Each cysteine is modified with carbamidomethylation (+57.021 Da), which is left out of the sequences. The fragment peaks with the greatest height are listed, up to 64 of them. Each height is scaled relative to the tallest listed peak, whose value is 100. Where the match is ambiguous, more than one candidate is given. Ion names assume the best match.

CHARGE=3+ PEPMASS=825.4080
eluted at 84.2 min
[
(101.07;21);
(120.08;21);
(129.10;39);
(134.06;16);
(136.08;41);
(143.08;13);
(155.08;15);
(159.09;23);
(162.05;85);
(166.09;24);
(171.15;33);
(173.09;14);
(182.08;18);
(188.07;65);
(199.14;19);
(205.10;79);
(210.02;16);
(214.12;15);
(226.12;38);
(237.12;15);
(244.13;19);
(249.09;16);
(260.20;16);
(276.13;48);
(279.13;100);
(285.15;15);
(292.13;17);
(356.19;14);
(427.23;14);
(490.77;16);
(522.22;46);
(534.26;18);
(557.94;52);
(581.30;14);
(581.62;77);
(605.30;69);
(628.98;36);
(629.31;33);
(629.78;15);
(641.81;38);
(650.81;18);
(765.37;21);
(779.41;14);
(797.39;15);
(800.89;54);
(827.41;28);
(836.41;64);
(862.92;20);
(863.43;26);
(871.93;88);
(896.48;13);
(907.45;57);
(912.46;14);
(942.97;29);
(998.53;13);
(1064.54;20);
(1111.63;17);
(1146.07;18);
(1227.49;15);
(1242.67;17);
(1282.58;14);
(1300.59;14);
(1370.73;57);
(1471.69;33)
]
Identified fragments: y1 +W (205.10); y2 +A (276.13); b2 +YQ (292.13); b13^2+ (765.37); b14^2+ +A (800.89); b15^2+ +A (836.41); b16^2+ +A (871.93); b17^2+ +A (907.45); b18^2+ +A (942.97); b15-H2O^2+ (827.41); b16-H2O^2+ (862.92); AAA internal (214.12); AAT-H2O internal (226.12); AAT internal (244.13); AAAA internal (285.15); immonium Q (101.07); immonium Y (136.08); immonium W (159.09); b16-H2O^2+ isotope (863.43)
Peptide call: YQQQQQQQKQAAAAAAAAAATAAW
Match probability: 90%
Other contenders: none in contention
PTMs: none | Calculated mass: 2473.2098 Da | Mass error: -3.1 ppm | Explained intensity: 36% | Protein: Zinc finger RNA-binding protein (ZFR, Q96KR1) | Location: 280-303 | Species: Homo sapiens | Neutral mass: 2473.202 Da | Residues whose order the peaks leave open: Y1-Q2, Q3-A13, A19-A22

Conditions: Sample: Homo sapiens. Experimental condition: material: prefrontal cortex, sarkosyl-insoluble filament extract; clinical group: FTLD-TDP type C; extract: sarkosyl-insoluble, chymotrypsin digest; fraction: 2. The digestion used chymotrypsin. Peptides were fragmented with HCD and the spectra were recorded on Q Exactive Plus.